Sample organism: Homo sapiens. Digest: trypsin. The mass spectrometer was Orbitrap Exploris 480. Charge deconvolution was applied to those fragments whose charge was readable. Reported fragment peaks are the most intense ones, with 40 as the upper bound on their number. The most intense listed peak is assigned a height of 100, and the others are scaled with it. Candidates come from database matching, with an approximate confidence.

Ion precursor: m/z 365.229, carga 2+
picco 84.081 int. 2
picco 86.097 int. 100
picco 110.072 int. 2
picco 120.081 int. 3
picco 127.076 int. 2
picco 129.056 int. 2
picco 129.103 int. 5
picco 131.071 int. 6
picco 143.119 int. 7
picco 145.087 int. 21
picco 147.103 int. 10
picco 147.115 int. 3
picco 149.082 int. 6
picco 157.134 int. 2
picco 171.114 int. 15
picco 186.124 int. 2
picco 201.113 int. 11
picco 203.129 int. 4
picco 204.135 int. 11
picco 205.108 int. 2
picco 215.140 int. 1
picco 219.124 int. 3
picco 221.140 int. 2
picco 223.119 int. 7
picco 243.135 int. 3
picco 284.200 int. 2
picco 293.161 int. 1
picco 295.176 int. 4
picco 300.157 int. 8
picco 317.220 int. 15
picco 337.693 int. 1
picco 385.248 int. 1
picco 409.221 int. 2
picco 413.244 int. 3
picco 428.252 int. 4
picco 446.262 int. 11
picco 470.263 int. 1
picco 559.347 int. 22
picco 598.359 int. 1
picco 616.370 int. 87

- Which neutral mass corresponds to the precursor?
  The neutral mass is 728.443 Da, from (m/z − 1.00728) × 2.

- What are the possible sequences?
  LGLELGK
Confidence: 99%

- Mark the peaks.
  y1 147.12, y2 204.14, y3 317.22, y4 446.26, y5 559.35, y6 616.37, b2 171.11, b3 284.20, b4 413.24, y1-H2O 129.10, y2-H2O 186.12, y4-H2O 428.25, y6-H2O 598.36, a2 143.12, a4 385.25, int. LE-CO 215.14, int. LE 243.14, int. GLE 300.16, immonium K-NH3 84.08, immonium L/I 86.10

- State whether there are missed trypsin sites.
  Missed cleavages: none.

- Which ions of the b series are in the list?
  b2, b3 and b4.